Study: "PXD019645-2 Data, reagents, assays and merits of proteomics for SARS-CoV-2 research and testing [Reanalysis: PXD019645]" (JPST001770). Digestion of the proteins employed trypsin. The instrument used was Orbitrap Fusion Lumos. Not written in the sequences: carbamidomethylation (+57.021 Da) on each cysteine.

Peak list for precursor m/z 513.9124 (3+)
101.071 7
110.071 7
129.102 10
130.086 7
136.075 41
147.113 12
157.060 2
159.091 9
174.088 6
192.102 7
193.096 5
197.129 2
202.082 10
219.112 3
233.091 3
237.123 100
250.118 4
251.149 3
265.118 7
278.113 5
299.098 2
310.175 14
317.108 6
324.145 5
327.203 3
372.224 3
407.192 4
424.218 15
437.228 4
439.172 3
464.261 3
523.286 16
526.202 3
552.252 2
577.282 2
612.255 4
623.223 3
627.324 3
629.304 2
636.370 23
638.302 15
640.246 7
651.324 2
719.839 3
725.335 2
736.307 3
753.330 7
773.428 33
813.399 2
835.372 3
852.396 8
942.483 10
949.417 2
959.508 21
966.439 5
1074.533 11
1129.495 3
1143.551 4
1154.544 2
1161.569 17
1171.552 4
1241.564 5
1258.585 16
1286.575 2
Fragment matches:
110.071 → imm H
129.102 → y1-H2O
130.086 → y1-NH3
136.075 → imm Y
147.113 → y1
159.091 → imm W
174.088 → internal NS-CO
202.082 → internal NS
237.123 → a2
250.118 → internal YN-CO
251.149 → internal HL
265.118 → b2
278.113 → internal YN
299.098 → internal NSD-H2O
310.175 → y2
317.108 → internal NSD
324.145 → internal WH
327.203 → internal LVN
407.192 → y3-NH3
424.218 → y3
437.228 → internal WHL
439.172 → internal DWH
464.261 → internal HLVN
523.286 → y4
526.202 → internal SDWH
552.252 → internal DWHL
629.304 → y10-H2O²⁺
636.370 → y5
638.302 → y10²⁺
719.839 → y11²⁺
773.428 → y6
942.483 → y7-NH3
959.508 → y7
1074.533 → y8
1143.551 → y9-H2O
1161.569 → y9
1258.585 → y10-NH3
Assignment: TYNSDWHLVNYK (99%)
Mods: none | Elemental formula: C71H98N18O21 | Monoisotopic mass: 1538.7154 Da | Share of listed intensity explained: 82% | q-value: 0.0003 | Order taken from the database: none